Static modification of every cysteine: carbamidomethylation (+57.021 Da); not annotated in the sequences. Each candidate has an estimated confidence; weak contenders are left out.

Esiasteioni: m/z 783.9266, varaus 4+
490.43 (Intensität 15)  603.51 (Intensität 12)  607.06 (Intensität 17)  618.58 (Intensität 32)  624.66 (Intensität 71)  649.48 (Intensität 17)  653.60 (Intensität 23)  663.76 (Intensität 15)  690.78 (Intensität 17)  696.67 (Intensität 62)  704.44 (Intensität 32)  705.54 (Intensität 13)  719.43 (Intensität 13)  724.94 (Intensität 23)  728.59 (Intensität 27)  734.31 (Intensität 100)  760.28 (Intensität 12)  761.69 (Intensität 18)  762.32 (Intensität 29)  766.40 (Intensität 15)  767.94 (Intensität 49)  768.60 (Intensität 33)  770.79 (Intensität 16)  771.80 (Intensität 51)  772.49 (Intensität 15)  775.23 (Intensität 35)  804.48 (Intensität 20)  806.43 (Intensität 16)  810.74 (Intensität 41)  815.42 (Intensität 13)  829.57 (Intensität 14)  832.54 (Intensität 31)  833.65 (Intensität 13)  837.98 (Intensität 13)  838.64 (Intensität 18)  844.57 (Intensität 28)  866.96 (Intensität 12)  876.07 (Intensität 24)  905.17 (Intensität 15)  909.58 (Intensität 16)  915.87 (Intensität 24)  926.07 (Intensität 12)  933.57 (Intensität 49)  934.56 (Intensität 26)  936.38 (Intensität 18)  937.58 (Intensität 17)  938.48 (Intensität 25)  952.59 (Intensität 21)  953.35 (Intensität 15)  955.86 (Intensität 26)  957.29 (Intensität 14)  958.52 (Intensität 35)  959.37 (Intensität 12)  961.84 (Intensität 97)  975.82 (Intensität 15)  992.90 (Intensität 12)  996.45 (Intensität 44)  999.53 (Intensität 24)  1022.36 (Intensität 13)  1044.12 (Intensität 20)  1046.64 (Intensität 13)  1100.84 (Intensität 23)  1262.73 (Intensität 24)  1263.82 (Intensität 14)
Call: HLAVLDKQEDEIKHTISEITQTITELK (almost certain, 99%)
Formula: C137H230N36O47 | Calculated mass: 3131.6714 Da | Precursor error: +1.9 ppm | Intensity explained: 50% | Cleavages seen: 12 of 26 | Measured neutral mass: 3131.677 Da
Interpreted peaks:
490.43 (Intensität 15) [y_4]  603.51 (Intensität 12) [y_5]  607.06 (Intensität 17) [n/a]  618.58 (Intensität 32) [n/a]  624.66 (Intensität 71) [b_16^3]  649.48 (Intensität 17) [b_6]  653.60 (Intensität 23) [n/a]  663.76 (Intensität 15) [n/a]  690.78 (Intensität 17) [n/a]  696.67 (Intensität 62) [b_12^2 or b_18^3]  704.44 (Intensität 32) [y_6]  705.54 (Intensität 13) [y_6 isotope]  719.43 (Intensität 13) [n/a]  724.94 (Intensität 23) [n/a]  728.59 (Intensität 27) [n/a]  734.31 (Intensität 100) [b_19^3]  760.28 (Intensität 12) [n/a]  761.69 (Intensität 18) [n/a]  762.32 (Intensität 29) [n/a]  766.40 (Intensität 15) [n/a]  767.94 (Intensität 49) [b_20^3]  768.60 (Intensität 33) [n/a]  770.79 (Intensität 16) [n/a]  771.80 (Intensität 51) [n/a]  772.49 (Intensität 15) [n/a]  775.23 (Intensität 35) [n/a]  804.48 (Intensität 20) [n/a]  806.43 (Intensität 16) [n/a]  810.74 (Intensität 41) [b_21^3]  815.42 (Intensität 13) [n/a]  829.57 (Intensität 14) [n/a]  832.54 (Intensität 31) [y_7]  833.65 (Intensität 13) [y_7 isotope]  837.98 (Intensität 13) [n/a]  838.64 (Intensität 18) [n/a]  844.57 (Intensität 28) [n/a]  866.96 (Intensität 12) [n/a]  876.07 (Intensität 24) [n/a]  905.17 (Intensität 15) [n/a]  909.58 (Intensität 16) [n/a]  915.87 (Intensität 24) [n/a]  926.07 (Intensität 12) [n/a]  933.57 (Intensität 49) [y_8]  934.56 (Intensität 26) [y_8 isotope]  936.38 (Intensität 18) [b_16^2]  937.58 (Intensität 17) [n/a]  938.48 (Intensität 25) [n/a]  952.59 (Intensität 21) [n/a]  953.35 (Intensität 15) [n/a]  955.86 (Intensität 26) [n/a]  957.29 (Intensität 14) [n/a]  958.52 (Intensität 35) [n/a]  959.37 (Intensität 12) [n/a]  961.84 (Intensität 97) [y_25^3]  975.82 (Intensität 15) [n/a]  992.90 (Intensität 12) [y_17^2]  996.45 (Intensität 44) [b_26^3]  999.53 (Intensität 24) [y_26^3]  1022.36 (Intensität 13) [n/a]  1044.12 (Intensität 20) [b_18^2]  1046.64 (Intensität 13) [y_9]  1100.84 (Intensität 23) [b_19^2]  1262.73 (Intensität 24) [y_11]  1263.82 (Intensität 14) [y_11 isotope]

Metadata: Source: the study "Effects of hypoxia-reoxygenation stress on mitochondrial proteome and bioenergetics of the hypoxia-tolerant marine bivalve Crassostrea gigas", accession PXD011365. Sample species: Magallana gigas. Conditions of this sample: material: gill mitochondria; extract: phosphoprotein-enriched mitochondrial proteins. Proteins were cut into peptides with trypsin. Fragment tolerance: 0.5 m/z.